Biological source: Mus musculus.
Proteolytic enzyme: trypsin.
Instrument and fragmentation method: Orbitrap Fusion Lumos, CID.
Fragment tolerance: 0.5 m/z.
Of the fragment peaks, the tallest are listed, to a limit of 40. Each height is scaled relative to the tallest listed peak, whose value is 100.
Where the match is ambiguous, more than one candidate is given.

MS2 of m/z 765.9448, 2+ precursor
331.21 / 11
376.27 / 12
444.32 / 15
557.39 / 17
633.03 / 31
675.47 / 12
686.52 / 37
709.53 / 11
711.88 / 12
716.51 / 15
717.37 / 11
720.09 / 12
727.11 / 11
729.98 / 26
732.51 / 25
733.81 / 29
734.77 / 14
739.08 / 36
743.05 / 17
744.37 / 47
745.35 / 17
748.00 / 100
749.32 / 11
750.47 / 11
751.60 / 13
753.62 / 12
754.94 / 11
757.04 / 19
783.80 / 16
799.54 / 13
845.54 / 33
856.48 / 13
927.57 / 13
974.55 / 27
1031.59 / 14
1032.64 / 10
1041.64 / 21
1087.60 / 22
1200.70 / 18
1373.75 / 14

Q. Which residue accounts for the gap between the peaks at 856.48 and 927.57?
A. The residue mass of alanine (A) is 71.04, which matches the gap of 71.09.

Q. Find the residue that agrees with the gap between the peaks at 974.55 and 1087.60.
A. For a gap of 113.05, the match is leucine or isoleucine (L/I), with residue mass 113.08.

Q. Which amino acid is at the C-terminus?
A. The residue is arginine (R).

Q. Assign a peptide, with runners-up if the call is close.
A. [+229.1629]-TLLELGANPAFR (confidence 99%)

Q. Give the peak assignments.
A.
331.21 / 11 b1
376.27 / 12 y3-NH3
444.32 / 15 b2
557.39 / 17 b3
633.03 / 31 n/a
675.47 / 12 y6
686.52 / 37 b4
709.53 / 11 n/a
711.88 / 12 n/a
716.51 / 15 n/a
717.37 / 11 n/a
720.09 / 12 n/a
727.11 / 11 n/a
729.98 / 26 n/a
732.51 / 25 y7
733.81 / 29 n/a
734.77 / 14 n/a
739.08 / 36 n/a
743.05 / 17 n/a
744.37 / 47 n/a
745.35 / 17 n/a
748.00 / 100 n/a
749.32 / 11 n/a
750.47 / 11 n/a
751.60 / 13 n/a
753.62 / 12 n/a
754.94 / 11 n/a
757.04 / 19 p-H2O 2+
783.80 / 16 n/a
799.54 / 13 b5
845.54 / 33 y8
856.48 / 13 b6
927.57 / 13 b7
974.55 / 27 y9
1031.59 / 14 n/a
1032.64 / 10 n/a
1041.64 / 21 b8
1087.60 / 22 y10
1200.70 / 18 y11
1373.75 / 14 n/a

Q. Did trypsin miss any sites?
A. There are none.

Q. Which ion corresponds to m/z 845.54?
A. m/z 845.54 is due to y8, that is, the last 8 residues (LGANPAFR), charge 1+.

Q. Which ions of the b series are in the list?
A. b1, b2, b3, b4, b5, b6, b7 and b8.

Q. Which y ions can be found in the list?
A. y6, y7, y8, y9, y10 and y11.